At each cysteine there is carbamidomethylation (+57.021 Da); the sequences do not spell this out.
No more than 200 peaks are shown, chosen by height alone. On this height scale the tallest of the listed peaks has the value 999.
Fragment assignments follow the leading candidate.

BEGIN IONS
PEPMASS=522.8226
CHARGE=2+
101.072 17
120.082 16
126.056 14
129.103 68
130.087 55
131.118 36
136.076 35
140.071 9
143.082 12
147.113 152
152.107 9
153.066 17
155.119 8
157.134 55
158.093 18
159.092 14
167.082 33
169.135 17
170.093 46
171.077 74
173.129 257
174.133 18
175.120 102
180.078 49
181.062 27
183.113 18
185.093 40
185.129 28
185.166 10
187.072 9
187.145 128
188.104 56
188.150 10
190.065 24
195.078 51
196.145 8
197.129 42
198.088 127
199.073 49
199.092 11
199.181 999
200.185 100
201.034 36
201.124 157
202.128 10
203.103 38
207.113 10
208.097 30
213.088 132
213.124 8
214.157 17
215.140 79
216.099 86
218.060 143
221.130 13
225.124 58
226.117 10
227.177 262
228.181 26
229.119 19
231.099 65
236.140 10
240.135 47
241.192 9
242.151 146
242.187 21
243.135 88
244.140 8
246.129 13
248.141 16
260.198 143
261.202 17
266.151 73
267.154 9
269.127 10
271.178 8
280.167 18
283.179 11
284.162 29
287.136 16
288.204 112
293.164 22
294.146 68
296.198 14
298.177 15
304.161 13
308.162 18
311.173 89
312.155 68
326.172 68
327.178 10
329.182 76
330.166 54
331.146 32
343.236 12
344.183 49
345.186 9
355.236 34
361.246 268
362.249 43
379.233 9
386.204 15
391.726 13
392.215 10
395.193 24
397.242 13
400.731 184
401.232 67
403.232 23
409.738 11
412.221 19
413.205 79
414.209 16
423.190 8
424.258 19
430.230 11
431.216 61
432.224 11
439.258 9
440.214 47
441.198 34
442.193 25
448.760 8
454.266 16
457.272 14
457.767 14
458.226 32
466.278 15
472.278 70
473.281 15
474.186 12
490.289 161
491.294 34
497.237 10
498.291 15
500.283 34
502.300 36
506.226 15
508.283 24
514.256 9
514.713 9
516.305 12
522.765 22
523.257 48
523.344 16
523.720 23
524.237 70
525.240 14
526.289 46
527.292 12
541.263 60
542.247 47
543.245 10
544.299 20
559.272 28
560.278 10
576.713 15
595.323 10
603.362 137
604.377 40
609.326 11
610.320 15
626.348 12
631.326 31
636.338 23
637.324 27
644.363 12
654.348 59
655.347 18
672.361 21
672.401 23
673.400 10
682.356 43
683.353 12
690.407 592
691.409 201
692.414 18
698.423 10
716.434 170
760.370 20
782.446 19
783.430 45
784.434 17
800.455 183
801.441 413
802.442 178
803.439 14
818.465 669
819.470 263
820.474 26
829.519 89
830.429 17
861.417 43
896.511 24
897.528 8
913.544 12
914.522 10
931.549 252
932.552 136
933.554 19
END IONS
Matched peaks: 147.113 y1 +K, 260.198 y2 +L, 361.246 y3 +T, 490.289 y4 +E, 690.407 y6 +SL, 818.465 y7 +Q, 409.738 y7(2+), 931.549 y8 +L, 466.278 y8(2+), 227.177 b2 +IL, 355.236 b3 +Q, 129.103 y1-H2O, 130.087 y1-NH3, 242.187 y2-H2O, 343.236 y3-H2O, 472.278 y4-H2O, 672.401 y6-H2O, 800.455 y7-H2O, 801.441 y7-NH3, 400.731 y7-H2O(2+), 913.544 y8-H2O, 914.522 y8-NH3, 457.272 y8-H2O(2+), 457.767 y8-NH3(2+), 424.258 b4-H2O, 199.181 a2, 173.129 internal SL-CO, 183.113 internal SL-H2O, 187.145 internal TL-CO, 188.104 internal QS-CO, 197.129 internal TL-H2O, 198.088 internal QS-H2O, 201.124 internal SL, 203.103 internal ET-CO, 213.088 internal ET-H2O, 214.157 internal LQ-CO, 215.140 internal TL, 216.099 internal QS, 225.124 internal LE-H2O, 231.099 internal ET, 242.151 internal LQ, 243.135 internal LE, 311.173 internal LQS-H2O, 312.155 internal SLE-H2O, 326.172 internal LET-H2O, 329.182 internal LQS, 330.166 internal SLE, 344.183 internal LET, 431.216 internal SLET, 458.226 internal QSLE, 101.072 immonium Q, 174.133 internal SL-CO iso1, 188.150 internal TL-CO iso1, 199.092 internal QS-H2O iso1, 200.185 a2 iso1, 202.128 internal SL iso1, 228.181 b2 iso1, 244.140 internal LE iso1, 261.202 y2 iso1, 327.178 internal LET-H2O iso1, 345.186 internal LET iso1, 362.249 y3 iso1, 401.232 y7-H2O(2+) iso1, 473.281 y4-H2O iso1, 491.294 y4 iso1, 673.400 y6-H2O iso1, 691.409 y6 iso1, 692.414 y6 iso2, 802.442 y7-NH3 iso1, 803.439 y7-NH3 iso2, 819.470 y7 iso1, 820.474 y7 iso2, 932.552 y8 iso1, 933.554 y8 iso2
Peptide candidates: {"ILQSLETLK": "99%"}
Mods: none
Monoisotopic mass: 1043.6227 Da
Bonds covered: 7 of 8
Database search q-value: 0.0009
Source protein: Small ribosomal subunit protein eS19 (MGAL_10B044516, A0A8B6HL62)
Species: Mytilus galloprovincialis
Precursor neutral mass: 1043.631 Da
Stretches of unproven order: S4-L5

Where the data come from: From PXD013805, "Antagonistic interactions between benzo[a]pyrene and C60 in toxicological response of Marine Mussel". The analysed material came from Mytilus galloprovincialis. Sample details: material: digestive gland. The digest was prepared with trypsin. Acquisition instrument: LTQ Orbitrap Velos.